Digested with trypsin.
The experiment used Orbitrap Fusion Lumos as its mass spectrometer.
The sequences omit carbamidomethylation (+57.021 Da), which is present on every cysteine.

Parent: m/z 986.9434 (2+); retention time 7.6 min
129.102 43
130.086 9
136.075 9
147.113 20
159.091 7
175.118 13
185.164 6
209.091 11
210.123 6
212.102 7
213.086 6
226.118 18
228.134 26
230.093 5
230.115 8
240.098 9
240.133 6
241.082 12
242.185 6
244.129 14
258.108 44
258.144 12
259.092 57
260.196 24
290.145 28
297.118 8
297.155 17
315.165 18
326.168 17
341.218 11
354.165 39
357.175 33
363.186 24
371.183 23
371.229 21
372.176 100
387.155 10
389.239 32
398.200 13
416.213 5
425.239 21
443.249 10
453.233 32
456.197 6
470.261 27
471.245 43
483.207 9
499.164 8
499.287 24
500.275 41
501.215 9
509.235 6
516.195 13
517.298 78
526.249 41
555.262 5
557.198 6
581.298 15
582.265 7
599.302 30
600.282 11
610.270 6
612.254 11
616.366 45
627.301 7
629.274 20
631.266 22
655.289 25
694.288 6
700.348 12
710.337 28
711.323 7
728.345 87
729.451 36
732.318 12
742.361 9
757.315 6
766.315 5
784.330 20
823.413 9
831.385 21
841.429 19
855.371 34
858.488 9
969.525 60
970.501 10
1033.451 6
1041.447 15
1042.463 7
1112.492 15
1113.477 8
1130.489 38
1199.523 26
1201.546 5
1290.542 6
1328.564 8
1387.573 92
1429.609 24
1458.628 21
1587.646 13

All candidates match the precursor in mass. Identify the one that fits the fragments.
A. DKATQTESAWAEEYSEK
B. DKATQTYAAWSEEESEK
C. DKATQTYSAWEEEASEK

DKATQTESAWAEEYSEK, labeled A. Matches (b and y ions) = 14 for A, 7 for B and 7 for C.

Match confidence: secure
Annotated peaks:
y1-H2O 129.102
y1-NH3 130.086
Y immonium 136.075
y1 147.113
W immonium 159.091
b2-H2O 226.118
b2 244.129
y2-H2O 258.144
b3-H2O 297.155
b3 315.165
y3 363.186
b4-H2O 398.200
b4 416.213
y4 526.249
b6-H2O 627.301
y5 655.289
y6-H2O 766.315
y6 784.330
y7 855.371
y8 1041.447
y9 1112.492
y10 1199.523
y11 1328.564
y12 1429.609
Probably co-isolated: GGSSVEAPCPSDVTPEDDR, charge 2, m/z 987.92; its peaks: y1 175.118, y2 290.145, y5 631.266, y6 732.318, y7 831.385, y10 1130.489, y12 1387.573, y14 1587.646